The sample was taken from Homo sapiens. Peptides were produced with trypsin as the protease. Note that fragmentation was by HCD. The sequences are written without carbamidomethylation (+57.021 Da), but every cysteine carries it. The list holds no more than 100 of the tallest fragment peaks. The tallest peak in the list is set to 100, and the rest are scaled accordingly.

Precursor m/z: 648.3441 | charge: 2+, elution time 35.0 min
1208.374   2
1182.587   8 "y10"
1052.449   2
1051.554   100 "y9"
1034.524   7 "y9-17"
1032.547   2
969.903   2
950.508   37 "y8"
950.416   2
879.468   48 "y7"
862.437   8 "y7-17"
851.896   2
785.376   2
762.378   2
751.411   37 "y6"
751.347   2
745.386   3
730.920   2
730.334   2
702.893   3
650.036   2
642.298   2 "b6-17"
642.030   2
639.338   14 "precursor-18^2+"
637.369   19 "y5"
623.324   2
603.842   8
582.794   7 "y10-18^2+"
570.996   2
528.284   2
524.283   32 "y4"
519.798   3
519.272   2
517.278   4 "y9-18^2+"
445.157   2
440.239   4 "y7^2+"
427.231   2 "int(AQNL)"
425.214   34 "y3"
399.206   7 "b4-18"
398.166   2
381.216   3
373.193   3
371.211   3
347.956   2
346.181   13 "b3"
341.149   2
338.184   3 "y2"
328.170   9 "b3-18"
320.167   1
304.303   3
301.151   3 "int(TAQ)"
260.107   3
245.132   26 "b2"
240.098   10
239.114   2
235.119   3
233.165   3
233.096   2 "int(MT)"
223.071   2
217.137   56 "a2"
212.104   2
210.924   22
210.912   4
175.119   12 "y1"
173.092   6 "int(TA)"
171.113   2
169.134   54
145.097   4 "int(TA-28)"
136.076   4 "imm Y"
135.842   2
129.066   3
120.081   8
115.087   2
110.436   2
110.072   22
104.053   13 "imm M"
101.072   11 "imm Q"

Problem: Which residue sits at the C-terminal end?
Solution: Arginine [R].

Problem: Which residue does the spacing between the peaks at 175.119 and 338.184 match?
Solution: Between the peaks lies a gap of 163.065, matching tyrosine (Y), for which the residue mass is 163.063.

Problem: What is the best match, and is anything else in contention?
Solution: LMTAQNLVSYR
Confidence: very strong

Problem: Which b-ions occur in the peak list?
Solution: b2 and b3.